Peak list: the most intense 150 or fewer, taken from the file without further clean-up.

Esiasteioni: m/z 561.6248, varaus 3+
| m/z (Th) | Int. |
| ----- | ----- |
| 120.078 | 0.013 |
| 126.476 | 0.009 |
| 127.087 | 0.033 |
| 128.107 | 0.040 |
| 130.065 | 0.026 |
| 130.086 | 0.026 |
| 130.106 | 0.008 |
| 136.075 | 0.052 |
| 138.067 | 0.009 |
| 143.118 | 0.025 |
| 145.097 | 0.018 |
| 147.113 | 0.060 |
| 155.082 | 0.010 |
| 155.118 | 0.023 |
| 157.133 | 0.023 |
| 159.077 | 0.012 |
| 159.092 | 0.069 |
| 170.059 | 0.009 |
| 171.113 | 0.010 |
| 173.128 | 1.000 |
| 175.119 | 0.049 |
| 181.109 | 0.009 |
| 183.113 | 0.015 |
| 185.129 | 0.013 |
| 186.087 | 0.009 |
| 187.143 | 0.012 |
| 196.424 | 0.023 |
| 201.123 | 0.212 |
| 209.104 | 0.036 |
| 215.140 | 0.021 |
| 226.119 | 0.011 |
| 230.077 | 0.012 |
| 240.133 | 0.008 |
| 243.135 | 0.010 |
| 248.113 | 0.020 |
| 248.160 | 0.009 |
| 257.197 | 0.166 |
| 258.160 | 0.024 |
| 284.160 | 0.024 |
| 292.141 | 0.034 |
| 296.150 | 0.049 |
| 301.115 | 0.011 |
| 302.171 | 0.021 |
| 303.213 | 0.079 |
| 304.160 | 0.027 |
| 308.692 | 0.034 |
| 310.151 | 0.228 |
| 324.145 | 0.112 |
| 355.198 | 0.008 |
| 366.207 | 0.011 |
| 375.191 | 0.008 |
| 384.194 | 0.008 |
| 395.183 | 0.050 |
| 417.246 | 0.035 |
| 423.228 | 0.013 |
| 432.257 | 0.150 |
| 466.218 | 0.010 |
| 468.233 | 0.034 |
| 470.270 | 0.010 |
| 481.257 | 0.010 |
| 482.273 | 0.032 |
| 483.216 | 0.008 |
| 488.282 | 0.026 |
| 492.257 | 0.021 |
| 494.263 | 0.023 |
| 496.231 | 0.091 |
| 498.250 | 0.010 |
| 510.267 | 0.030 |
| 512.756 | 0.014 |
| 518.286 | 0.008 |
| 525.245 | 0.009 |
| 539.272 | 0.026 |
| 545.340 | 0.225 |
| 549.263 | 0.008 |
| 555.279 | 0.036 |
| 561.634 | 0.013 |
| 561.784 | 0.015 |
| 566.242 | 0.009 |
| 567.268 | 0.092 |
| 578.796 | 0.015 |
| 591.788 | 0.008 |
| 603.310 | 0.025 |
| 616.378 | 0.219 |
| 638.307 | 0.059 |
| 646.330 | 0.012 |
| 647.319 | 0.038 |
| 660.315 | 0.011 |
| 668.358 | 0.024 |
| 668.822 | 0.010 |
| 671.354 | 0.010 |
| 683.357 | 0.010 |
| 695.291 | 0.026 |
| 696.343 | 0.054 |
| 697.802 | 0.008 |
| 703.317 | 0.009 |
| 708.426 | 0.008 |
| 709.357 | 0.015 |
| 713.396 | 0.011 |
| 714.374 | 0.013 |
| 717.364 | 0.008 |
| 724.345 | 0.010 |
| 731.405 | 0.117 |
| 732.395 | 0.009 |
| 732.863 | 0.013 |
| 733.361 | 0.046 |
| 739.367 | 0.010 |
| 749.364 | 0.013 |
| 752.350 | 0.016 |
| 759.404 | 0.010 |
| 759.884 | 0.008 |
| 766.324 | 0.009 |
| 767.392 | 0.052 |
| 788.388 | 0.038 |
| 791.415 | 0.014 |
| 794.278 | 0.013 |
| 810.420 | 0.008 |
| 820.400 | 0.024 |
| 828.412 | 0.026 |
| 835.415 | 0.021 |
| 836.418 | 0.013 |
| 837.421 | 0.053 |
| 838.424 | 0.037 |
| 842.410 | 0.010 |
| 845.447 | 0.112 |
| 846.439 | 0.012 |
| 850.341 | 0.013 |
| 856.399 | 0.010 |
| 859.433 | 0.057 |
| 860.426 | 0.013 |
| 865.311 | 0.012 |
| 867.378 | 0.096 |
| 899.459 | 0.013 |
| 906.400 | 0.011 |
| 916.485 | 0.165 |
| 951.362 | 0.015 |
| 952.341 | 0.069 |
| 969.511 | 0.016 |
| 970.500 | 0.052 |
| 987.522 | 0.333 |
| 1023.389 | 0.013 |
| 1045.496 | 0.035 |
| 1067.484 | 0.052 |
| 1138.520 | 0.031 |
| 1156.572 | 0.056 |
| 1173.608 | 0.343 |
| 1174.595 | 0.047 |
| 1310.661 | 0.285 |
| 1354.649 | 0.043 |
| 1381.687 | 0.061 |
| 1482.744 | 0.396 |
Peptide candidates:
1. TVTAHWAANDAIERK | very strong
Modifications: none; Chemical formula: C73H115N23O23; Precursor error: -0.6 ppm; Intensity explained: 72%; Bonds covered: 14 of 14; Stretches of unproven order: none
Annotated peaks: {"173.128": "a2+", "1482.744": "y13+", "1173.608": "y10+", "987.522": "y9+", "1310.661": "y11+", "310.151": "int TAH", "545.340": "y4+", "616.378": "y5+", "201.123": "b2+", "916.485": "y8+", "432.257": "y3+", "731.405": "y6+", "324.145": "int HW", "845.447": "y7+", "496.231": "int TAHW", "303.213": "y2+", "159.092": "imm W", "1381.687": "y12+", "147.113": "y1+", "1156.572": "y10-NH3+", "696.343": "b6+", "1067.484": "b10+", "970.500": "y9-NH3+", "395.183": "int AHW", "296.150": "int HW-CO", "733.361": "y13-NH3++", "647.319": "y11-NH3++", "209.104": "int AH", "308.692": "y5++", "292.141": "int TAH-H2O", "482.273": "a5+", "1138.520": "b11+", "510.267": "b5+", "130.086": "y1-NH3+", "284.160": "b3-H2O+", "494.263": "y9++", "157.133": "int AI-CO", "492.257": "b5-H2O+", "215.140": "int IE-CO", "302.171": "b3+", "969.511": "y9-H2O+", "183.113": "b2-H2O+", "578.796": "y10-NH3++", "791.415": "y14++", "899.459": "y8-NH3+", "185.129": "int AI", "714.374": "y6-NH3+", "423.228": "y7++", "230.077": "int ND", "301.115": "int AND", "713.396": "y6-H2O+", "366.207": "y6++", "470.270": "int AIER", "243.135": "int IE", "466.218": "int AHWA", "181.109": "int AH-CO", "525.245": "b10-H2O++", "186.087": "int AN", "355.198": "b4-H2O+", "375.191": "b7-H2O++", "759.884": "b14-H2O++", "384.194": "b7++"}

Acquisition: Organism of origin: Sordaria macrospora. Sample conditions: strain: R19027 (wild type); genotype: wild type; genome: PRJNA391581; material: mycelium; time: 7 days; medium: BMM liquid medium; method: trypsin digestion, pH 8. Digestion of the proteins employed trypsin.